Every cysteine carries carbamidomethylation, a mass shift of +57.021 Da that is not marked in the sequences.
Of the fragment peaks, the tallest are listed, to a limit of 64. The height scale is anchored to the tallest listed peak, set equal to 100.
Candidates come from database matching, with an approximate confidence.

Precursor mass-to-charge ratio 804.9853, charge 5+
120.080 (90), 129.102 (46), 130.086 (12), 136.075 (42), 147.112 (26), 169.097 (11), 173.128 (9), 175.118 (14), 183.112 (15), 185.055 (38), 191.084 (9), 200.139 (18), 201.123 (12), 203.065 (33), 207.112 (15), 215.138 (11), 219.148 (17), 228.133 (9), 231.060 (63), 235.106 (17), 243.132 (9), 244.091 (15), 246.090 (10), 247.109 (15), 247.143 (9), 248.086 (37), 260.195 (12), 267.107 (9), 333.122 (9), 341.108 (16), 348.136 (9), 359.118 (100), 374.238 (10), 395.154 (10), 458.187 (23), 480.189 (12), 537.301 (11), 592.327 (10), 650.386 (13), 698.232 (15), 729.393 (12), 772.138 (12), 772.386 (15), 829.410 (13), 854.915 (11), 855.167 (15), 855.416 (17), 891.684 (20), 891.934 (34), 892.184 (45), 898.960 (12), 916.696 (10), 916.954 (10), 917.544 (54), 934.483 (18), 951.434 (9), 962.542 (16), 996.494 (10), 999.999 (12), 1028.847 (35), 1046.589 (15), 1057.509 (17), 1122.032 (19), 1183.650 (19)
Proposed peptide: DDQVFSMNPPKYDKIEDMAMMTHLHEPAVLYNLK
Match probability: 99%
Modifications: none | Molecular formula: C178H274N44O54S4 | Calculated mass: 4019.8930 Da | Error: -0.7 ppm | Protein: Myosin-4 (Myh4, Q5SX39) | Position in protein: 74-107 | Neutral mass: 4019.890 Da | Stretches of unproven order: F5-N8, P10-I15, M20-L24, P27-V29
Explained peaks: {"imm. F": 120.08, "y1-H2O": 129.10, "y1-NH3": 130.09, "imm. Y": 136.08, "y1": 147.11, "internal-PA": 169.10, "internal-QV-CO": 200.14, "a2": 203.07, "internal-FS-CO": 207.11, "internal-IE-CO": 215.14, "internal-VF-CO": 219.15, "internal-QV": 228.13, "b2": 231.06, "internal-FS": 235.11, "internal-IE": 243.13, "internal-DQ": 244.09, "internal-MN": 246.09, "internal-VF": 247.14, "y2": 260.20, "internal-HE": 267.11, "internal-SMN": 333.12, "b3-H2O": 341.11, "b3": 359.12, "y3": 374.24, "b4": 458.19, "internal-FSMN": 480.19, "y4": 537.30, "y10++": 592.33, "y5": 650.39, "internal-PPKYDK": 729.39, "y15++": 898.96, "y8": 917.54, "y16++": 934.48, "y25+++": 996.49, "y17++": 1000.00, "y26+++": 1028.85, "y9": 1046.59, "y18++": 1057.51, "y19++": 1122.03, "y10": 1183.65}

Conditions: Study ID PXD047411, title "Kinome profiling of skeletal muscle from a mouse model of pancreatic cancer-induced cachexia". The material is from Mus musculus. Experimental condition: strain: C57BL/6J; material: quadriceps muscle; extract: multiplexed kinase inhibitor bead enrichment. Proteins were cut into peptides with trypsin. The measurements used Q Exactive HF as the mass spectrometer and HCD for fragmentation.